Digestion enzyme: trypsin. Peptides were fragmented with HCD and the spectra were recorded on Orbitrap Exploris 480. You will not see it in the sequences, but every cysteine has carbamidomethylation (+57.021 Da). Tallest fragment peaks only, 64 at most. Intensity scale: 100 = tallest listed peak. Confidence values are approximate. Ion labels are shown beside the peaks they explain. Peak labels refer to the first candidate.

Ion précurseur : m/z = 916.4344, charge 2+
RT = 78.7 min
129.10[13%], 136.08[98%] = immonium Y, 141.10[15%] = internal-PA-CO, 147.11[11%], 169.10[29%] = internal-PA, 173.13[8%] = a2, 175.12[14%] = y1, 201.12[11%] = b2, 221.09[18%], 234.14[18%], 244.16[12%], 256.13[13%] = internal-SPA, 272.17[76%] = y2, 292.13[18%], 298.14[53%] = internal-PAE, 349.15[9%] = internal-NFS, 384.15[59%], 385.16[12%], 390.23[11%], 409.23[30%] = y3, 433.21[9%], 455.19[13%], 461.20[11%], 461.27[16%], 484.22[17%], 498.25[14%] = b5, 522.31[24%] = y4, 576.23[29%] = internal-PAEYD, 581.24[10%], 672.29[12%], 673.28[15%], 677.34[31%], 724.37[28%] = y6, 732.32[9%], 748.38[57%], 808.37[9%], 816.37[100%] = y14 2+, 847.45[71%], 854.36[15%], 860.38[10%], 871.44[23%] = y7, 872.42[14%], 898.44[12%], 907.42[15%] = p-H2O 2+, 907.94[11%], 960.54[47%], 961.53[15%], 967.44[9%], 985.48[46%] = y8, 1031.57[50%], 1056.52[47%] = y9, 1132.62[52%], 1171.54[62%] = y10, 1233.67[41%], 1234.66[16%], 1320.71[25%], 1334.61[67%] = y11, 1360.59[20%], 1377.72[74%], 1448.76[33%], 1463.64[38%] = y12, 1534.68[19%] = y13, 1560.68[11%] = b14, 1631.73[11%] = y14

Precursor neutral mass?
From (m/z − 1.00728) × 2 we get 1830.854 Da.

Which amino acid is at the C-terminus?
R, arginine.

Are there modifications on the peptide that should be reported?
None.

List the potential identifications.
LSPAEYDANFSDLHPR
Confidence in the match: confident, 99%
Likely interfering peptide: YGYAGSTTAIVASEAGVSK, charge 2, m/z 916.45; its peaks: y1 147.11, b2 221.09, y2 234.14, b3 384.15, y4 390.23, b4 455.19, y5 461.27, y7 677.34, y8 748.38, y9 847.45, y11 1031.57, y12 1132.62, y15 1377.72, y16 1448.76